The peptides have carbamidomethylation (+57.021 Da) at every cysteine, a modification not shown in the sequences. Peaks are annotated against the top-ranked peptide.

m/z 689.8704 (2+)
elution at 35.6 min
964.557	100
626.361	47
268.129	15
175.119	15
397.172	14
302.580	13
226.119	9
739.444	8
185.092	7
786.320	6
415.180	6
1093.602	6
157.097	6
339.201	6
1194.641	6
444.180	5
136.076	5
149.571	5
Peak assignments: 175.119 y1 | 626.361 y5 | 739.444 y6 | 964.557 y8 | 1093.602 y9 | 1194.641 y10 | 185.092 b2 | 415.180 b4 | 268.129 b3-H2O | 397.172 b4-H2O | 157.097 a2 | 226.119 int PQ | 339.201 int PQL
Peptide: SPTEPQLPPKER, 0.99
Calculated mass: 1377.7252 Da
Explained intensity: 88%
Cleavages seen: 6 of 11
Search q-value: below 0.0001
Neutral mass: 1377.726 Da
Residues whose order the peaks leave open: S1-P2, P5-Q6, P8-E11

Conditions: The sample derives from Cajanus cajan. Conditions of this sample: material: leaf. Enzyme used for proteolysis: trypsin. Acquisition instrument: Q Exactive HF.